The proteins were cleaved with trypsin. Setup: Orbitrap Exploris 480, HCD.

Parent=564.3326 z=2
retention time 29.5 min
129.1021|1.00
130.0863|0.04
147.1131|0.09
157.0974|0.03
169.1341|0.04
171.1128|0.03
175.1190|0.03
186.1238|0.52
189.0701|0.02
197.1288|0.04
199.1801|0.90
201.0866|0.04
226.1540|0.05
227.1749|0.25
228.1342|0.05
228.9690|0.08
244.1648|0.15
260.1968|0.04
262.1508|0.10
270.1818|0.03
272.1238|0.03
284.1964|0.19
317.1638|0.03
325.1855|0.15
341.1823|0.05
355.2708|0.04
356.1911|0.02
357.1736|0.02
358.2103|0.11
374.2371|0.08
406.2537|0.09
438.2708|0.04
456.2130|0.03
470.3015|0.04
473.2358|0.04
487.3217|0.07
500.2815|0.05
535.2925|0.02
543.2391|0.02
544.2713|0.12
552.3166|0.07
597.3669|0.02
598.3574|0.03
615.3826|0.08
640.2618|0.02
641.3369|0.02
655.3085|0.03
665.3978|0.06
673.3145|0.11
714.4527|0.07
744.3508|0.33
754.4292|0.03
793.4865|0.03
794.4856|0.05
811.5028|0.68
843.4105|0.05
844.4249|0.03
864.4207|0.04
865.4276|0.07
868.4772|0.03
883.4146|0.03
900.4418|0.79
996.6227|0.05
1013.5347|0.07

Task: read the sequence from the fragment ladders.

For precursor m/z 564.3326 and charge 2+: neutral mass 1126.651 Da.

y series from the C-terminal end, starting value H2O + H+ (19.018):
y1 147.1131: +128.0953 = K
y2 260.1968: +113.0837 = L/I
y3 374.2371: +114.0403 = N
y4 487.3217: +113.0846 = L/I
y5 615.3826: +128.0609 = Q
y6 714.4527: +99.0701 = V
y7 811.5028: +97.0501 = P
y9 996.6227: +185.1199 = possibly G + K (order not shown)
From the last y ion to the whole peptide (MH+): 131.04 = M

b ions: N-terminus first, starting mass one proton (1.007):
b2 189.0701: +188.0628 = possibly G + M, or S + T (order not shown)
b3 317.1638: +128.0937 = K
b 641.3369: +324.1731 = a gap, left open
b 754.4292: +113.0923 = L/I
b 868.4772: +114.0480 = N
Final b -> MH+ less water: 241.17 = possibly K + L/I (order not shown)

Given the precursor mass, the b ion at 189.0701 and the y ion at 996.6227 break bonds that are 57.03 apart: G

Spectrum assigned to MGKPVQINLK (calc. 1126.653 Da). Telling L from I takes more than these masses.

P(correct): 99%
Matched peaks:
147.1131: y1 +K
260.1968: y2 +L
374.2371: y3 +N
487.3217: y4 +I
615.3826: y5 +Q
714.4527: y6 +V
811.5028: y7 +P
406.2537: y7^2
470.3015: y8^2 +K
996.6227: y9 +G
189.0701: b2 +MG
317.1638: b3 +K
641.3369: b6 +PVQ
754.4292: b7 +I
868.4772: b8 +N
129.1021: y1-H2O
130.0863: y1-NH3
598.3574: y5-NH3
794.4856: y7-NH3
325.1855: internal PVQ
356.1911: internal QIN
438.2708: internal PVQI
552.3166: internal PVQIN
665.3978: internal PVQINL